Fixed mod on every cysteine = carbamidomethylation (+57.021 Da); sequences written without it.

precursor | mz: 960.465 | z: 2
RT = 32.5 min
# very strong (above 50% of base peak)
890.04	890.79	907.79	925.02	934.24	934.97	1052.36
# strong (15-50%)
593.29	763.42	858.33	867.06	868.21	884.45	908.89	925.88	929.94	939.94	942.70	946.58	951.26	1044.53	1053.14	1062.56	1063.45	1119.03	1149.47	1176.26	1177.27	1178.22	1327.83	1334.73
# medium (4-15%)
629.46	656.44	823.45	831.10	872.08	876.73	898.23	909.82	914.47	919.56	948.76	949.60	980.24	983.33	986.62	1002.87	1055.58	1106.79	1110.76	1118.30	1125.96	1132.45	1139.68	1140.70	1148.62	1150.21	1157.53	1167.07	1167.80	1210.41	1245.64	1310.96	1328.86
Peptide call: LMIDLGTNGEIAVGNCDK - 0.90
Calculated monoisotopic mass: 1918.9128 Da
Bonds covered: 6 of 17
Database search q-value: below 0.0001
Fragment annotation:
951.26  precursor-H2O++
1176.26  y_11
593.29  y_5
1334.73  y_13
858.33  b_8 or y_8-H2O
763.42  y_7
1177.27  y_11 isotope
1327.83  b_13
1062.56  y_10
1044.53  b_10
1139.68  b_11-H2O
1157.53  b_11
1328.86  b_13 isotope

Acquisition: The sample is from Eubacterium limosum. Sample details: strain: ATCC 8486; material: cells; medium: defined medium with 50 mM proline betaine; treatment: growth substrate proline betaine. Digestion protease: trypsin. Analysis was carried out on Orbitrap Fusion. Expect fragment mass errors of up to 0.5 m/z.